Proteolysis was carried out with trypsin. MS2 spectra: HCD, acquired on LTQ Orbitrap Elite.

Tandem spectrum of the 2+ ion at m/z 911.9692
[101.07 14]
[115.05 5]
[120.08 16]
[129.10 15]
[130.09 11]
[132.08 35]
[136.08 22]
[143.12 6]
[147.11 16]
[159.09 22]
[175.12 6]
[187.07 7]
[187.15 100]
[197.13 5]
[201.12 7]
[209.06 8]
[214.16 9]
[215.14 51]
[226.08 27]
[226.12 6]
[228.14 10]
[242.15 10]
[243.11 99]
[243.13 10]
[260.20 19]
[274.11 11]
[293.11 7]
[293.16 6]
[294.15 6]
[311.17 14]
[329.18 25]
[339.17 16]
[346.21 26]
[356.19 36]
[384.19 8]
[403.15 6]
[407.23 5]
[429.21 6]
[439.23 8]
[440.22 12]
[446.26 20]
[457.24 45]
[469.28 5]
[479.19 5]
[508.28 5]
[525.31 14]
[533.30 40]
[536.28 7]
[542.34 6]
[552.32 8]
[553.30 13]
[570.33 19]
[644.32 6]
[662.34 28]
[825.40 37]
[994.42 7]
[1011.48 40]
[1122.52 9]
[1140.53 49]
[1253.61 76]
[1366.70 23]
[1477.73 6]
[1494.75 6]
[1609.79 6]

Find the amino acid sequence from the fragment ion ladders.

For precursor m/z 911.9692 and charge 2+: neutral mass 1821.924 Da.

Starting from water plus a proton (19.018), the y series reads from the C-terminus:
y1 147.11: +128.09 = K
y2 260.20: +113.09 = L/I
y? 446.26: +186.06 = tentatively W, or A + D, or E + G, order unknown
y? 533.30: +87.04 = S
y? 662.34: +129.04 = E
y? 825.40: +163.06 = Y
y? 1011.48: +186.08 = W
y? 1140.53: +129.05 = E
y? 1253.61: +113.08 = L/I
y? 1366.70: +113.09 = L/I
y? 1494.75: +128.05 = Q
From the end of the y ladder to the whole peptide (MH+): 328.18 = unidentified residues

b series, N-terminal end first, starting from the mass of a proton (1.007):
b2 215.14: +214.13 = tentatively L/I + T, order unknown
b3 329.18: +114.04 = N
b4 457.24: +128.06 = Q
b5 570.33: +113.09 = L/I

Partial sequence: <214.13>NQLLEWYES<186.06>LK. Each L may be isoleucine.

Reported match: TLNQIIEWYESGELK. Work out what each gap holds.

Gap 214.13 -> TL (214.132)
Gap 186.06 -> GE (186.064)
Calculated mass 1821.915 Da; observed 1821.924 Da.

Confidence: 0.99
Fragment annotation:
imm(Q): 101.07
y(1)-18: 129.10
y(1)-17: 130.09
imm(Y): 136.08
y(1): 147.11
imm(W): 159.09
int GE: 187.07
a(2): 187.15
b(2)-18: 197.13
int QI-28: 214.16
b(2): 215.14
int LN: 228.14
int QI: 242.15
int NQ: 243.11
int IE: 243.13
y(2): 260.20
int ESG: 274.11
int YE: 293.11
b(3)-18: 311.17
b(3): 329.18
int LNQ: 356.19
int ESGE: 403.15
b(4)-18: 439.23
b(4)-17: 440.22
y(4): 446.26
b(4): 457.24
int EWY: 479.19
y(5): 533.30
b(5)-18: 552.32
b(5)-17: 553.30
b(5): 570.33
y(6): 662.34
y(7): 825.40
y(8): 1011.48
y(9)-18: 1122.52
y(9): 1140.53
y(10): 1253.61
y(11): 1366.70
y(12)-17: 1477.73
y(12): 1494.75